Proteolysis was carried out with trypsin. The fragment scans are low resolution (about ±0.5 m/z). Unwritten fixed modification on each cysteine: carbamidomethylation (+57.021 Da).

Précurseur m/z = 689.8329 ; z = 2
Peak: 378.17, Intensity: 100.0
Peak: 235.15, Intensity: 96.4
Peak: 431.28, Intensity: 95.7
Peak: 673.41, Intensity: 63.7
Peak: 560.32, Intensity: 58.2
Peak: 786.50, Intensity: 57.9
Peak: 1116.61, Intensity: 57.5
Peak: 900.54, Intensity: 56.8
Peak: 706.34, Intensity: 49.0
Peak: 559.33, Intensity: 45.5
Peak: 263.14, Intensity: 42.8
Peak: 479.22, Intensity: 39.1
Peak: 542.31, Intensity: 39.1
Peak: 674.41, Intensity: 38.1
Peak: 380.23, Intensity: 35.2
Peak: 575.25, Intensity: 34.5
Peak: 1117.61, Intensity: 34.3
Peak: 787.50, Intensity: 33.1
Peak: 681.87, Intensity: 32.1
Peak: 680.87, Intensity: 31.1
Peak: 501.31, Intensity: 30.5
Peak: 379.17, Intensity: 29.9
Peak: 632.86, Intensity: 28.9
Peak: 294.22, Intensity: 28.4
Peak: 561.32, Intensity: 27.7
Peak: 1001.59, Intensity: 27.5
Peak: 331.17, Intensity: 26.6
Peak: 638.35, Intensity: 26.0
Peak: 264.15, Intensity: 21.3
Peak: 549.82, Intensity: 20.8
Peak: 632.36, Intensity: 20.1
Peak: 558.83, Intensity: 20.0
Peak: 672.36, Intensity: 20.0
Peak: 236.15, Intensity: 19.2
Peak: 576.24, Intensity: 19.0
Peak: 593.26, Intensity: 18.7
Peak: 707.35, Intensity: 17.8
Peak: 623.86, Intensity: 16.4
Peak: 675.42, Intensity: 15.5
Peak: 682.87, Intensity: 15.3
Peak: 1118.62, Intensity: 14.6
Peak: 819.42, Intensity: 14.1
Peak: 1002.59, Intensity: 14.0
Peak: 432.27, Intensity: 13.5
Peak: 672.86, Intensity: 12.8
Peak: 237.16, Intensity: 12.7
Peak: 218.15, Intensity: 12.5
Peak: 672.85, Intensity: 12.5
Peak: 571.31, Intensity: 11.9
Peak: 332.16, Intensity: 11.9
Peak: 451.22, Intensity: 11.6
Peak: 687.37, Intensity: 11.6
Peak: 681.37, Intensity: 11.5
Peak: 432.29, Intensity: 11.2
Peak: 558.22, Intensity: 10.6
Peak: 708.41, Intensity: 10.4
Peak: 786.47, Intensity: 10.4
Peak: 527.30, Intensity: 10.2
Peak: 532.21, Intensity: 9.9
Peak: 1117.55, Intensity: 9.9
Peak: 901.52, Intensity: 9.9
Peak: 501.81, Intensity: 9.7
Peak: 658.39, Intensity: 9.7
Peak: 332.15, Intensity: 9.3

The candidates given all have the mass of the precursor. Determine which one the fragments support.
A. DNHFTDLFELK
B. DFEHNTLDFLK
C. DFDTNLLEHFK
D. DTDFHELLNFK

Best fit: C
Looking at matched b and y ions, we get 3 for A, 5 for B, 18 for C and 6 for D.

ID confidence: 99%
Fragment annotation: 235.15 [a2], 263.14 [b2], 294.22 [y2], 378.17 [b3], 379.17 [b3 isotope], 431.28 [y3], 432.27 [y3 isotope], 451.22 [a4], 479.22 [b4], 501.31 [y8^2], 558.83 [y9^2], 560.32 [y4], 561.32 [y4 isotope], 575.25 [b5-18], 593.26 [b5], 632.36 [y10^2], 673.41 [y5], 680.87 [parent-18^2], 706.34 [b6], 707.35 [b6 isotope], 786.50 [y6], 787.50 [y6 isotope], 819.42 [b7], 900.54 [y7], 901.52 [y7 isotope], 1001.59 [y8], 1002.59 [y8 isotope], 1116.61 [y9], 1117.55 [y9 isotope]